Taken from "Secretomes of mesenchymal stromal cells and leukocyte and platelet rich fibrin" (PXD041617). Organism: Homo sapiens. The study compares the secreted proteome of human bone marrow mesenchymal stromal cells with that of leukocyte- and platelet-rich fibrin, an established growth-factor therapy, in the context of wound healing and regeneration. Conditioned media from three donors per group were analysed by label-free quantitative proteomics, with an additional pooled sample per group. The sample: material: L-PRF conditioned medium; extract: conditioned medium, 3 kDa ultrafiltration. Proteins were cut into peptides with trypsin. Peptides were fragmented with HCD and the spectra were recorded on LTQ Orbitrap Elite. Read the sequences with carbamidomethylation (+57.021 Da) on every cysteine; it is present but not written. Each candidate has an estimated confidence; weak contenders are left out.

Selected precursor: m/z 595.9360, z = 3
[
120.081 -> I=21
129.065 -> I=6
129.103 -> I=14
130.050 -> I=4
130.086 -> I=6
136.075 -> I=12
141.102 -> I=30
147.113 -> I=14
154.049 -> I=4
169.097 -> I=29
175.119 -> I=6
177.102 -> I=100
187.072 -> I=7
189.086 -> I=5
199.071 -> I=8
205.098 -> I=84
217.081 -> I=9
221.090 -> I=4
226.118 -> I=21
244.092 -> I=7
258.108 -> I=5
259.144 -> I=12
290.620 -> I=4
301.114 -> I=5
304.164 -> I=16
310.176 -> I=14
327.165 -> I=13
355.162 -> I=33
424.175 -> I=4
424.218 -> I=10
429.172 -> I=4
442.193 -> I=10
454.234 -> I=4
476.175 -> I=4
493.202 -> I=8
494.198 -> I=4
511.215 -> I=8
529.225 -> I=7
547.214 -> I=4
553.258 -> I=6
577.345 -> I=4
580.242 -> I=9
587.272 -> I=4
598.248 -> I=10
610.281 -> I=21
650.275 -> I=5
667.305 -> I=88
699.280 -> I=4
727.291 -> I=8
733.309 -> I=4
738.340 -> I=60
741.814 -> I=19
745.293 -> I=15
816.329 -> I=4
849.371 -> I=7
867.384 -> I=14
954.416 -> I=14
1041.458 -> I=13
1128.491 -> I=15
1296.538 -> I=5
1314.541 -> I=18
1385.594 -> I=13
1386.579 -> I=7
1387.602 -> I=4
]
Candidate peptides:
1) GFVPAGESSSEAGGENYK: 99%
Mods: none | Molecular formula: C76H112N20O30 | Calculated mass: 1784.7853 Da | Matched intensity: 83% | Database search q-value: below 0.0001 | Protein: Latent-transforming growth factor beta-binding protein 1 (LTBP1, Q14766) | Position in protein: 1406-1423 | Organism: Homo sapiens | Observed mass: 1784.786 Da
Peak annotations:
mz,ion
177.102,a2
667.305,y6
205.098,b2
738.340,y7
355.162,int(PAGE)
141.102,int(PA-CO)
169.097,int(PA)
610.281,y5
226.118,int(PAG)
120.081,immonium F
741.814,y15^2
1314.541,y13
304.164,b3
1128.491,y11
954.416,y9
867.384,y8
310.176,y2
129.103,y1-H2O
147.113,y1
1385.594,y14
1041.458,y10
136.075,immonium Y
424.218,y3
442.193,int(PAGES)
217.081,int(ES)
199.071,int(ES-H2O)
187.072,int(GE)
529.225,int(PAGESS)
244.092,int(EN)
849.371,y8-H2O
553.258,y4
129.065,int(AG)
130.086,y1-NH3
1296.538,y13-H2O
189.086,int(ES-CO)
301.114,int(GEN)
650.275,y6-NH3
258.108,int(AGE)
733.309,y15-NH3^2